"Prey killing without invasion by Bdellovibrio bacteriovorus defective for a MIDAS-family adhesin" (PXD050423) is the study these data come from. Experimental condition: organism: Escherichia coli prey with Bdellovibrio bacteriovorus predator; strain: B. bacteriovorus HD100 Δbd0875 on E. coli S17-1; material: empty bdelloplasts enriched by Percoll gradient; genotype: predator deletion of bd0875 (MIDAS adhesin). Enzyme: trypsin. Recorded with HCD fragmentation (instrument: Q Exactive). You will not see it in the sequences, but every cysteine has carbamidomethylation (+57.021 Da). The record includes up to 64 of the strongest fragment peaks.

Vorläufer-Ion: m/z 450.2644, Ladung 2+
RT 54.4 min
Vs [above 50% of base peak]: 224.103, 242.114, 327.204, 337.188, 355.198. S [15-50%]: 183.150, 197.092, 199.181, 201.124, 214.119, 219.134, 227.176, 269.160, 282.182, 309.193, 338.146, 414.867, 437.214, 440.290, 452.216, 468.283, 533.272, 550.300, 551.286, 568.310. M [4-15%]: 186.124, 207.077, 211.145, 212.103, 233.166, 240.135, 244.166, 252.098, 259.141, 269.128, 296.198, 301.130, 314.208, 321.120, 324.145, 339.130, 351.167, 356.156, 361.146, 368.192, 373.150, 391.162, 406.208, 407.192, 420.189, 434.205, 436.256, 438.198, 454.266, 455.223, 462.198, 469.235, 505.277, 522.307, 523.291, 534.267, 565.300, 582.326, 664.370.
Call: VNPGSIILS - 99%
Monoisotopic mass: 898.5124 Da
Explained intensity: 47%
Neutral mass: 898.514 Da
Cleavage: one end was not made by the enzyme
Fragment assignments: a2 (186.12), b2-NH3 (197.09), y2-H2O (201.12), b2 (214.12), y2 (219.13), internal PGS-H2O (224.10), internal PGS (242.11), y3-H2O (314.21), b4-NH3 (351.17), internal PGSI (355.20), internal NPGS (356.16), b4 (368.19), b5-H2O (437.21), b5-NH3 (438.20), b5 (455.22), internal PGSII (468.28), b6-H2O (550.30), b6-NH3 (551.29), b6 (568.31), b7-NH3 (664.37)